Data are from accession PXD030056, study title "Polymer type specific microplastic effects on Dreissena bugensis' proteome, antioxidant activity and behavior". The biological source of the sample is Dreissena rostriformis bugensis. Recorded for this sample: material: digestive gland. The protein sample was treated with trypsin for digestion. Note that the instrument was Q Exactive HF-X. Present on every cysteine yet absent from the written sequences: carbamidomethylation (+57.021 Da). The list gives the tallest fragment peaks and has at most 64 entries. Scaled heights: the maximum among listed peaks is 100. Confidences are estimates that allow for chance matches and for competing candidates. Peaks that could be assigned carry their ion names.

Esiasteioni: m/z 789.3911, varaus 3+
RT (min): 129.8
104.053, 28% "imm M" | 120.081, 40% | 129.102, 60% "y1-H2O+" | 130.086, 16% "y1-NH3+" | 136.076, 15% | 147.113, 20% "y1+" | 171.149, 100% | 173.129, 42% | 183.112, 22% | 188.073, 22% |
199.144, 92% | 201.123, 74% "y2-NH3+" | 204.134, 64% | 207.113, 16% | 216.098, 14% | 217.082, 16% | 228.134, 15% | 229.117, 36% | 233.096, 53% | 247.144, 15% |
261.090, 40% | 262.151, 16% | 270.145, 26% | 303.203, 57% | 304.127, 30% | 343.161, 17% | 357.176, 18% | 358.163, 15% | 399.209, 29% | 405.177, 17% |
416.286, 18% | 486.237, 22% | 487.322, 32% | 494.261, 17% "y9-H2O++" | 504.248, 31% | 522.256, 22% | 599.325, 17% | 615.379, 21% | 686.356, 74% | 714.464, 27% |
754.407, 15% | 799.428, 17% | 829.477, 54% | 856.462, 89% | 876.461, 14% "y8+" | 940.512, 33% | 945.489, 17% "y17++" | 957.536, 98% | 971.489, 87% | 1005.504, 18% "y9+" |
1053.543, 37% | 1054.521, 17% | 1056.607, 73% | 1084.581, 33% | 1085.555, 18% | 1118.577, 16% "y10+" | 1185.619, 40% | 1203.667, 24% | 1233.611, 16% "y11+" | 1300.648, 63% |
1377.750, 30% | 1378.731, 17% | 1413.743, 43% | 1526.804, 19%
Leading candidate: M(+15.99)EAETADLKKDIEDLETSLAK [probable]
PTMs: oxidation on M1 | Precursor mass error: -2.4 ppm | Matched intensity: 14% | Bonds covered: 6 of 20 | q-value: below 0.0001 | From protein: Myosin tail domain-containing protein (DPMN_036197, A0A9D4MAI0)
Likely interfering peptide: VVVEESQALLDTLDGISTVHSR (3+), giving b2+ at 199.14; y2+ at 262.15; y3+ at 399.21; y5+ at 599.33; y6+ at 686.36; y8+ at 856.46; y9+ at 971.49; y11+ at 1185.62; y12+ at 1300.65; y14+ at 1526.80